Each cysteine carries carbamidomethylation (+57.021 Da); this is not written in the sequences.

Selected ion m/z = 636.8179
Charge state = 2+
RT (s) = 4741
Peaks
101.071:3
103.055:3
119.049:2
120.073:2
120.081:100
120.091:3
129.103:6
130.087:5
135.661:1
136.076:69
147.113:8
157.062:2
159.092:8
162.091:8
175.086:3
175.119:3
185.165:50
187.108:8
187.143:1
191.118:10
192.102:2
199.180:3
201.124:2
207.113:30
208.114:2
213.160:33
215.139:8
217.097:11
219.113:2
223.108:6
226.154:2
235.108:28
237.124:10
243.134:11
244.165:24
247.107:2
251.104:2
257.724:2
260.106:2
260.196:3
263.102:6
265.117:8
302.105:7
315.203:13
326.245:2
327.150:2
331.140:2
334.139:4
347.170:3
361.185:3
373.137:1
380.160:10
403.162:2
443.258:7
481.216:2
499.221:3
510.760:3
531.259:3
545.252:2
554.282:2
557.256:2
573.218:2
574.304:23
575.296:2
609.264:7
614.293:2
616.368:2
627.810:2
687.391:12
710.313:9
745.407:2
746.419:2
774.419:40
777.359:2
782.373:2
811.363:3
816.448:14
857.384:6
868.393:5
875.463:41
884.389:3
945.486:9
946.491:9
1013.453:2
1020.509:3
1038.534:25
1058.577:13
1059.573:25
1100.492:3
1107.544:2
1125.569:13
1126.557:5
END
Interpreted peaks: 147.11 y1, 244.17 y2, 315.20 y3, 443.26 y4, 574.30 y5, 687.39 y6, 774.42 y7, 875.46 y8, 1038.53 y9, 1125.57 y10, 235.11 b2, 499.22 b4, 129.10 y1-18, 130.09 y1-17, 226.15 y2-18, 1020.51 y9-18, 510.76 y9-18^2, 1107.54 y10-18, 554.28 y10-18^2, 217.10 b2-18, 380.16 b3-18, 481.22 b4-18, 207.11 a2, 627.81 precursor-18^2, 201.12 internal SI, 223.11 internal SY-28, 237.12 internal YT-28, 247.11 internal YT-18, 251.10 internal SY, 260.11 internal MQ, 265.12 internal YT, 101.07 immonium Q, 120.08 immonium F, 136.08 immonium Y, 208.11 a2 13C
Matches:
1. FSYTSIMQAPK | 0.99
Elemental formula: C58H89N13O17S | Precursor mass error: -0.6 ppm | Matched intensity: 61% | Cleavages seen: 10 of 10 | Protein: Large ribosomal subunit protein uL5 (rplE, A0A3S6QMI5) | Order taken from the database: none

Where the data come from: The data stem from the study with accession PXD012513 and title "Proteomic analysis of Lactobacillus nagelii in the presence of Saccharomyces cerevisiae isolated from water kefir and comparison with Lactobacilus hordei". The sample: organism: Liquorilactobacillus hordei; strain: TMW 1.1822; material: whole culture cells; treatment: none (single culture); time: 10 hour; medium: water kefir medium. Digestion: trypsin. Instrument used: Q Exactive HF. Fragmentation used: HCD.